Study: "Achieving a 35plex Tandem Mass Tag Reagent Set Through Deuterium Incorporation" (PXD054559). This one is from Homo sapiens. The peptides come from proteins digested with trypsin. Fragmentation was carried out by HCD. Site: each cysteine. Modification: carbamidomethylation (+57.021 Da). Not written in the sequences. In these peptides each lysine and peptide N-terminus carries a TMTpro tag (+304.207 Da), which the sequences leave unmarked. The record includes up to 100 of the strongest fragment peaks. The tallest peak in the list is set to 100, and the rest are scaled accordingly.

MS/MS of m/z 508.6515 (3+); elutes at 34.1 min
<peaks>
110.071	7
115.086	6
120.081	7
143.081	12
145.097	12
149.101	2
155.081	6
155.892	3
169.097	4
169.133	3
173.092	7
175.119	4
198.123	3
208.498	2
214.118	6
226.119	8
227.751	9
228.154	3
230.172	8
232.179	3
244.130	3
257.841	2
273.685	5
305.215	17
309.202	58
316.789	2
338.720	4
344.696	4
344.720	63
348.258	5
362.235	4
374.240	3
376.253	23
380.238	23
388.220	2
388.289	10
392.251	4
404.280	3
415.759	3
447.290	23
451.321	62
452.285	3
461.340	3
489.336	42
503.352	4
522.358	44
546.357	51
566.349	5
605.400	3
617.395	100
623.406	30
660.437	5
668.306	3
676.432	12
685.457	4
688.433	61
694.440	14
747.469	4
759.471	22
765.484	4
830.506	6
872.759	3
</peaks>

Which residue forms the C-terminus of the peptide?
That is lysine (K).

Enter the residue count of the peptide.
It contains 11 residues.

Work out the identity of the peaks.
451.32 y_1 +K | 522.36 y_2 +A | 623.41 y_3 +T | 694.44 y_4 +A | 765.48 y_5 +A | 376.25 b_1 +A | 447.29 b_2 +A | 546.36 b_3 +V | 617.40 b_4 +A | 688.43 b_5 +A | 759.47 b_6 +A | 830.51 b_7 +A | 605.40 y_3-18 | 676.43 y_4-18 | 338.72 y_4-18^2 | 747.47 y_5-18 | 374.24 y_5-18^2 | 348.26 a_1 | 660.44 a_5 | 115.09 int. AA-28 | 143.08 int. AA | 145.10 int. AT-28 | 155.08 int. AT-18 | 173.09 int. AT | 214.12 int. AAA | 226.12 int. AAT-18 | 244.13 int. AAT | 305.22 tag ion

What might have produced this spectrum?
AAVAAAAATAK (near certain)

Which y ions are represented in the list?
y1, y2, y3, y4 and y5.

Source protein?
Poly(U)-binding-splicing factor PUF60 (PUF60, Q9UHX1), residues 322 to 332.

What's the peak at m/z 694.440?
m/z 694.440 represents y_4, namely the last 4 residues (ATAK), charge 1+.

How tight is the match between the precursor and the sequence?
Calculated m/z 508.6516 implies an error of -0.1 ppm.